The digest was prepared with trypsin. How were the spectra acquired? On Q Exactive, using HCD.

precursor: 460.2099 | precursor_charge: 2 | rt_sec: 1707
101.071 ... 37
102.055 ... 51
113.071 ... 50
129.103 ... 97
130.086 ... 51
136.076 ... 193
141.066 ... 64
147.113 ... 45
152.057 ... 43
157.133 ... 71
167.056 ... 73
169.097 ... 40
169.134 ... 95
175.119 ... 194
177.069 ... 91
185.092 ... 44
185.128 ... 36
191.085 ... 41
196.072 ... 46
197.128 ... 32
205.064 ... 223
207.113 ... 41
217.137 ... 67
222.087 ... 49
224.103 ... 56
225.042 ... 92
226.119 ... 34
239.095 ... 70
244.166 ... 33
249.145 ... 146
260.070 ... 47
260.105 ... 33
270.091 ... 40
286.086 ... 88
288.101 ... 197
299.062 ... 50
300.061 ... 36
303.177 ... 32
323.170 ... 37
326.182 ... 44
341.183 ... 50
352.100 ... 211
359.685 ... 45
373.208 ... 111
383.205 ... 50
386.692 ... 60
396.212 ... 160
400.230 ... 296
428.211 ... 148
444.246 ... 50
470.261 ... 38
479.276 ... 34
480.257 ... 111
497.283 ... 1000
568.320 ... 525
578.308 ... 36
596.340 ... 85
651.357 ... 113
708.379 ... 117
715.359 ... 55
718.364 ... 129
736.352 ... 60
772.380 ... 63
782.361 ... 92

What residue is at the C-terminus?
Arginine, R.

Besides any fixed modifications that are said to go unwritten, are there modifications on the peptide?
Reportable modification: yes; oxidation on M1 and oxidation on M3.

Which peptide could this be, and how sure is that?
M[Oxidation]GM[Oxidation]APPQR - 99%

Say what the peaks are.
101.071 is immonium Q, 141.066 is b(2)-CH4SO, 169.097 is internal AP, 175.119 is y(1), 177.069 is a(2), 205.064 is b(2), 226.119 is internal PQ, 249.145 is y(4) 2+, 288.101 is b(3)-CH4SO, 303.177 is y(2), 323.170 is internal PPQ, 352.100 is b(3), 383.205 is y(3)-NH3, 386.692 is y(7) 2+, 400.230 is y(3), 428.211 is parent-CH4SO 2+, 479.276 is y(4)-H2O, 480.257 is y(4)-NH3, 497.283 is y(4), 568.320 is y(5), 651.357 is y(6)-CH4SO, 708.379 is y(7)-CH4SO, 715.359 is y(6), 772.380 is y(7)

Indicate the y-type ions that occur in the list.
y1, y2, y3, y4, y5, y6 and y7.

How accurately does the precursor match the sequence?
With a calculated m/z of 460.2099, the error comes to +0.1 ppm.